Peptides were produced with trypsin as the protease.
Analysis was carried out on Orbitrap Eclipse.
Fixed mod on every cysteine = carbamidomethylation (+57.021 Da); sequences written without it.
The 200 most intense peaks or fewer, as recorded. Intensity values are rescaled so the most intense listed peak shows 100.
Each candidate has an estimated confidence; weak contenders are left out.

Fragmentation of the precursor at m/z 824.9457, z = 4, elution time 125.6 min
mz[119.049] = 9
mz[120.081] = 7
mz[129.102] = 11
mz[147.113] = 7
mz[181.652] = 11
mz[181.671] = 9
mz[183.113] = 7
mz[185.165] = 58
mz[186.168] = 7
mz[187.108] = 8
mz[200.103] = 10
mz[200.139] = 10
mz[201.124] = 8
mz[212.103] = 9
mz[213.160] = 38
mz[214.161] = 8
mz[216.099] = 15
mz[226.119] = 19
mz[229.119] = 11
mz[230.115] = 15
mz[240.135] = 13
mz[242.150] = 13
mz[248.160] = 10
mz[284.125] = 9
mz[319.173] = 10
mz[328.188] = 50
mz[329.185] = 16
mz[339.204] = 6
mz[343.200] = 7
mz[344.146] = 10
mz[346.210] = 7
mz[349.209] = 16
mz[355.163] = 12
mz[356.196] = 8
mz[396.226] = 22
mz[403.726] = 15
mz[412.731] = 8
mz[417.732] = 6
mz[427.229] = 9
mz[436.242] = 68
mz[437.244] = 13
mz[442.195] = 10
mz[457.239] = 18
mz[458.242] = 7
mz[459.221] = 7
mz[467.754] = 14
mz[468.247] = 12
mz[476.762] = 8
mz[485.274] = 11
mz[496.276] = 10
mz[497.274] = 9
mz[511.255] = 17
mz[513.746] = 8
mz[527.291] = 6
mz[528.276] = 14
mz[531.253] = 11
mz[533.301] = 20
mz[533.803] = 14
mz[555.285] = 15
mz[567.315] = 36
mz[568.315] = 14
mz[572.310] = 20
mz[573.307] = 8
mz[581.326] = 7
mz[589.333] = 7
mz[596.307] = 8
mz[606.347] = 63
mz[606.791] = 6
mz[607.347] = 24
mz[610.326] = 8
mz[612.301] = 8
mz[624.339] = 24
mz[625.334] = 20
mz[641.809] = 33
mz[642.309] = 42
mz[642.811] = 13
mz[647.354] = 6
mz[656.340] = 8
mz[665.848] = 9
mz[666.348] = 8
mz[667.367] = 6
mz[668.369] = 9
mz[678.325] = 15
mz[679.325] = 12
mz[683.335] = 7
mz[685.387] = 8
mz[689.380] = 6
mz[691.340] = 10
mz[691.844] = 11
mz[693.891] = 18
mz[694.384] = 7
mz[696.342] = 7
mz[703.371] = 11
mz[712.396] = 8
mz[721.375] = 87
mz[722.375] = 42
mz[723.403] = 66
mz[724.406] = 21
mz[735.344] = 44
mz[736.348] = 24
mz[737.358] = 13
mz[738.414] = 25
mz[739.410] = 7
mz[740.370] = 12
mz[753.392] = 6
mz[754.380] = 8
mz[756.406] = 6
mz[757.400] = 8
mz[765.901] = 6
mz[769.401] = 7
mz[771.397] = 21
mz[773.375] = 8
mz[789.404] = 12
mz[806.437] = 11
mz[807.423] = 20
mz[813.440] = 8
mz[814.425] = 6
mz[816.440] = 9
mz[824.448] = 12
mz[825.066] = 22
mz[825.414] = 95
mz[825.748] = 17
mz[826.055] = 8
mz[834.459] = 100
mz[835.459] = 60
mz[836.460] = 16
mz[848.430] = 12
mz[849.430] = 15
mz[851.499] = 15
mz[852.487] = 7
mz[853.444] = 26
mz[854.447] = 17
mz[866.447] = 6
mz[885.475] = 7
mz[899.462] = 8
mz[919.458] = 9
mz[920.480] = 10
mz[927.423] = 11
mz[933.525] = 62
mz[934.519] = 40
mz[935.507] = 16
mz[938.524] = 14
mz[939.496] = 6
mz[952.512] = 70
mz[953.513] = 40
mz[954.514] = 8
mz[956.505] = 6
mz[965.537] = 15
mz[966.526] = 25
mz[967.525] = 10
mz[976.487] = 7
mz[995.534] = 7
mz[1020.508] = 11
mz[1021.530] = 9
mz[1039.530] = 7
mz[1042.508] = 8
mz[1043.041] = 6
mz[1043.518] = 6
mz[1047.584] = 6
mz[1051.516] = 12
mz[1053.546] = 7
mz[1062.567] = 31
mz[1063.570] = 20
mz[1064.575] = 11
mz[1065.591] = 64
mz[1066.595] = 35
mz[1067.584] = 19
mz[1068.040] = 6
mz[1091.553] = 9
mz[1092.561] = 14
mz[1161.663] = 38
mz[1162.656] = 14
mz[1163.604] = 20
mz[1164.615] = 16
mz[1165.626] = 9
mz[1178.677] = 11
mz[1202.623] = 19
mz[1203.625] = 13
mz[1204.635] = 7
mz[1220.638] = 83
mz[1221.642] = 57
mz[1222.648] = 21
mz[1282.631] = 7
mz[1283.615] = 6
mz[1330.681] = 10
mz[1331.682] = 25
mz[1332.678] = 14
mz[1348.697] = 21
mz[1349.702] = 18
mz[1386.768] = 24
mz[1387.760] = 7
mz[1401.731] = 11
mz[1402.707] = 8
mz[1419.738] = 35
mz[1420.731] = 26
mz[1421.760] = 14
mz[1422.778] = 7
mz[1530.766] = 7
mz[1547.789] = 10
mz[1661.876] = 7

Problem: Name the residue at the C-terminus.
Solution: The residue is lysine (K).

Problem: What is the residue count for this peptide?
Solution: 33 amino acid residues.

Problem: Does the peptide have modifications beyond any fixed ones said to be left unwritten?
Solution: Modifications to report: none.

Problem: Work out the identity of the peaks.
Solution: y1 (147.113) | y2 (248.160) | y3 (349.209) | y4 (436.242) | y6 (606.347) | y7 (721.375) | y8 (834.459) | y8(2+) (417.732) | y9 (933.525) | y10 (1062.567) | y11 (1163.604) | y12 (1220.638) | y13 (1348.697) | y14 (1419.738) | y15 (1547.789) | b2 (213.160) | b3 (328.188) | b5 (496.276) | b6 (567.315) | b7 (624.339) | b8 (723.403) | b10 (952.512) | b11 (1065.591) | b12 (1178.677) | y1-H2O (129.102) | y7-H2O (703.371) | y8-H2O (816.440) | y12-H2O (1202.623) | y13-H2O (1330.681) | y13-NH3 (1331.682) | y13-H2O(2+) (665.848) | y14-H2O (1401.731) | y14-NH3 (1402.707) | y15-NH3 (1530.766) | b9-H2O (806.437) | b11-H2O (1047.584) | b12-NH3 (1161.663) | a2 (185.165) | int. VT-H2O (183.113) | int. QA (200.103) | int. VT (201.124) | int. TQ-H2O (212.103) | int. TN (216.099) | int. LD (229.119) | int. TQ (230.115) | int. PAA (240.135) | int. QL (242.150) | int. DPA (284.125) | int. VTQ (329.185) | int. TQL (343.200) | int. DPAA (355.163) | int. NLQ (356.196) | int. PAAGV (396.226) | int. NLQA (427.229) | int. TNLQ (457.239) | int. PAAGVT (497.274) | a2 isotope (186.168) | b2 isotope (214.161) | y4 isotope (437.244) | int. TNLQ isotope (458.242) | b6 isotope (568.315) | y6 isotope (607.347) | y13-H2O(2+) isotope (666.348) | y7 isotope (722.375) | b8 isotope (724.406) | y8 isotope (835.459) | y8 2nd isotope (836.460) | b10 isotope (953.513) | b10 2nd isotope (954.514) | y10 isotope (1063.570) | y10 2nd isotope (1064.575) | b11 isotope (1066.595) | y11 isotope (1164.615) | y11 2nd isotope (1165.626) | y12-H2O isotope (1203.625) | y12-H2O 2nd isotope (1204.635) | y12 isotope (1221.642) | y12 2nd isotope (1222.648) | y13-NH3 isotope (1332.678) | y13 isotope (1349.702) | y14 isotope (1420.731)

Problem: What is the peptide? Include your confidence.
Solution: VLDPAAGVTQLLSGVTNLQAQGTEVIDGISTTK
Confidence in the match: 99%
Also possible: none
Another precursor seems to contribute: SGDGPGGASVAAVANAVATALGFPDSGR, 3+, precursor 824.74. Ions: y3 (319.173) | y5 (531.253) | y6 (678.325) | y7 (735.344) | y8 (848.430) | y9 (919.458) | b12 (927.423) | y10 (1020.508) | y11 (1091.553)